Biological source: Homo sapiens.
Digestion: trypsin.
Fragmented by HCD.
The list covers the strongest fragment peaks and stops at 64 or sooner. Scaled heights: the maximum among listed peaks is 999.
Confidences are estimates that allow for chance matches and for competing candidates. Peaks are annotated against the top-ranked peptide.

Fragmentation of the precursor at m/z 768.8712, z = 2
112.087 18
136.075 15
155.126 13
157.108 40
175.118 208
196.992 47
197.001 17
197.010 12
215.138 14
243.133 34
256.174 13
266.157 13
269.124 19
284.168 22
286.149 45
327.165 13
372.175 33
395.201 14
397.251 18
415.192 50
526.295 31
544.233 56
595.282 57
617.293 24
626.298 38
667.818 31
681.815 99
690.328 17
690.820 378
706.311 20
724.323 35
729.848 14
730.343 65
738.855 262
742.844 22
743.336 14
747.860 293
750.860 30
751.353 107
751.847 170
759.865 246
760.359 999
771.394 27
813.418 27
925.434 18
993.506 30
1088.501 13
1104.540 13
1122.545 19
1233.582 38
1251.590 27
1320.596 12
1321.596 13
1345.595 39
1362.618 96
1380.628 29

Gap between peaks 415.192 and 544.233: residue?
The two peaks differ by 129.041; this matches glutamate (E), residue mass 129.043.

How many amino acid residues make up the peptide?
The peptide has 11 residues.

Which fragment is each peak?
175.12 is y1+ +R | 595.28 is y4+ +YQE | 724.32 is y5+ +E | 993.51 is y7+ +LR | 1122.55 is y8+ +E | 1251.59 is y9+ +E | 626.30 is y9++ | 1380.63 is y10+ +E | 690.82 is y10++ | 286.15 is b2+ +RE | 415.19 is b3+ +E | 544.23 is b4+ +E | 813.42 is b6+ +LR | 1233.58 is b9+ +EYQ | 617.29 is b9++ | 1362.62 is b10+ +E | 681.82 is b10++ | 157.11 is y1-H2O+ | 706.31 is y5-H2O+ | 1104.54 is y8-H2O+ | 269.12 is b2-NH3+ | 925.43 is b7-NH3+ | 1088.50 is b8-NH3+ | 1345.60 is b10-NH3+ | 759.87 is prec-H2O++ | 760.36 is prec-NH3++ | 215.14 is EL-CO internal | 243.13 is EL internal | 372.18 is EEL internal | 112.09 is immonium R-NH3 | 136.08 is immonium Y

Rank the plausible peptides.
REEELREYQER
Estimated confidence: confident, 99%

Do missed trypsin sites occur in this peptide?
Cleavage did not occur after R1 and R6; the total is 2.

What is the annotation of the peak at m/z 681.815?
m/z 681.815 represents b10++, namely the first 10 residues (REEELREYQE), charge 2+.

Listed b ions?
b2, b3, b4, b6, b9 and b10.

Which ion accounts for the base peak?
m/z 760.359 = prec-NH3++; the whole peptide after loss of ammonia.